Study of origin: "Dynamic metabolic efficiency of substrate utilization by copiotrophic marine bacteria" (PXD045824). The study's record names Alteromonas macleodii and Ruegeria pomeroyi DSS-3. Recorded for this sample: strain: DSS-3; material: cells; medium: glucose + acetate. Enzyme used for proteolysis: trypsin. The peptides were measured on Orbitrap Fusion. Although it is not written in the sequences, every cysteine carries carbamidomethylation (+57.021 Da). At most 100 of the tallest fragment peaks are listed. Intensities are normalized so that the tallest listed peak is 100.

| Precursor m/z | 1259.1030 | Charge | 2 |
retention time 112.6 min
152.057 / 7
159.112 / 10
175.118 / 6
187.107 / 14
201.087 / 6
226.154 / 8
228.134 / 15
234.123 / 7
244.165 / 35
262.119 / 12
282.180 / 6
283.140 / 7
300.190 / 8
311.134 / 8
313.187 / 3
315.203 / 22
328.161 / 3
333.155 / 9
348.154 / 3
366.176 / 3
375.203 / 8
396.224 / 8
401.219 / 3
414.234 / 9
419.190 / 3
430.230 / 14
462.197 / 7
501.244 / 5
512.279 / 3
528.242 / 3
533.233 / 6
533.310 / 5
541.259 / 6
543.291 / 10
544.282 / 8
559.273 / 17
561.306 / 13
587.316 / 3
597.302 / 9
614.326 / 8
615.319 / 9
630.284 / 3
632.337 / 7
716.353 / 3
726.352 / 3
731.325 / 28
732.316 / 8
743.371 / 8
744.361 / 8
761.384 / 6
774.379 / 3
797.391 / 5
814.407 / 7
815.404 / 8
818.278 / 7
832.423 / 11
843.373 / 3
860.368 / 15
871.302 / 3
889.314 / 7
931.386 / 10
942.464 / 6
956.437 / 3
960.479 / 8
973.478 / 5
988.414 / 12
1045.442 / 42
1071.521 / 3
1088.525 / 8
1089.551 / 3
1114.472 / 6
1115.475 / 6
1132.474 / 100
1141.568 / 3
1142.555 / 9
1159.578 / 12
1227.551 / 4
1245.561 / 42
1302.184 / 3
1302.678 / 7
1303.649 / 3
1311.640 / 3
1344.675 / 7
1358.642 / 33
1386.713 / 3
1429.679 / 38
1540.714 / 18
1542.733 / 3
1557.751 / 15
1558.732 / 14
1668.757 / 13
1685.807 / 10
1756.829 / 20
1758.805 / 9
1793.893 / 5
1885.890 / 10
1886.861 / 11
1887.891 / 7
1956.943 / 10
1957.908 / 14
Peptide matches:
1) SVLNFAEAQQALISGGAEGDEDAPK [0.99]
Modifications: none; Elemental formula: C107H169N29O41; Cleavages seen: 21 of 24; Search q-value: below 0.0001; Organism: Ruegeria pomeroyi; Observed mass: 2516.191 Da
Ions assigned:
1132.474,y12
1245.561,y13
1045.442,y11
1429.679,y15
244.165,y2
1358.642,y14
731.325,y7
315.203,y3
1756.829,y18
1540.714,y16-NH3
559.273,y5
228.134,internal LN
1557.751,y16
860.368,y8
187.107,b2
430.230,y4
1668.757,y17-NH3
561.306,b5
262.119,internal NF
988.414,y10
1159.578,b11
832.423,b8
931.386,y9
1685.807,y17
159.112,a2
1956.943,y20
543.291,b5-H2O
1885.890,y19
1142.555,b11-NH3
414.234,b4
615.319,b6-NH3
333.155,internal NFA
744.361,b7-NH3
743.371,b7-H2O
226.154,y2-H2O
614.326,b6-H2O
815.404,b8-NH3
375.203,internal LNF
300.190,b3
544.282,b5-NH3
396.224,b4-H2O
1088.525,b10
960.479,b9
632.337,b6
234.123,internal NF-CO
462.197,internal NFAE
814.407,b8-H2O
201.087,internal AE
282.180,b3-H2O
761.384,b7
1115.475,y12-H2O M+1
1114.472,y12-H2O
942.464,b9-H2O
541.259,y5-H2O
533.310,a5
1227.551,y13-H2O
328.161,internal AQQ
313.187,internal QAL
348.154,internal FAE
419.190,internal FAEA
1071.521,b10-NH3
1141.568,b11-H2O